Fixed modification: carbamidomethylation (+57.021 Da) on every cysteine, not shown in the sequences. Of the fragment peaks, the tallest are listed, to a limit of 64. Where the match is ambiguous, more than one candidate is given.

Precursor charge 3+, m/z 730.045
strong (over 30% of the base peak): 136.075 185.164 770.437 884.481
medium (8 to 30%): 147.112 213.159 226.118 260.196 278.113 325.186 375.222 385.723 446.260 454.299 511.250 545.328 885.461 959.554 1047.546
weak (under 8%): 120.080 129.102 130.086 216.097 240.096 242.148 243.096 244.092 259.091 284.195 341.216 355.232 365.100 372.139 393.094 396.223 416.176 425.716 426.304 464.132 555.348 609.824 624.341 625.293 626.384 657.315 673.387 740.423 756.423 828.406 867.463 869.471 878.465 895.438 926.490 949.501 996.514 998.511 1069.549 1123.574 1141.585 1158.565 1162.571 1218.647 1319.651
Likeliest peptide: LVAGLTANEGSQYNPQVADLK [near certain]
Modifications: none; Formula: C95H154N26O33; Monoisotopic mass: 2187.1172 Da; Share of listed intensity explained: 78%; Cleavages seen: 18 of 20; From protein: Peroxisome proliferator-activated receptor delta (PPARD, Q03181); Position in protein: 156-176; Observed mass: 2187.113 Da; Residues whose order the peaks leave open: L1-V2, S11-Q12
Annotated peaks: 147.112 y1 | 260.196 y2 | 375.222 y3 | 446.260 y4 | 545.328 y5 | 673.387 y6 | 770.437 y7 | 385.723 y7²⁺ | 884.481 y8 | 1047.546 y9 | 1319.651 y12 | 213.159 b2 | 284.195 b3 | 341.216 b4 | 454.299 b5 | 555.348 b6 | 626.384 b7 | 740.423 b8 | 869.471 b9 | 926.490 b10 | 1141.585 b12 | 129.102 y1-H2O | 130.086 y1-NH3 | 1158.565 y10-NH3 | 1123.574 b12-H2O | 185.164 a2 | 426.304 a5 | 216.097 internal-SQ | 226.118 internal-PQ | 242.148 internal-AGL | 244.092 internal-NE | 278.113 internal-YN | 325.186 internal-PQV | 396.223 internal-PQVA | 416.176 internal-TANE | 511.250 internal-PQVAD | 136.075 imm. Y

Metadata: Sample species: Homo sapiens. enzyme=trypsin. Fragmentation by HCD.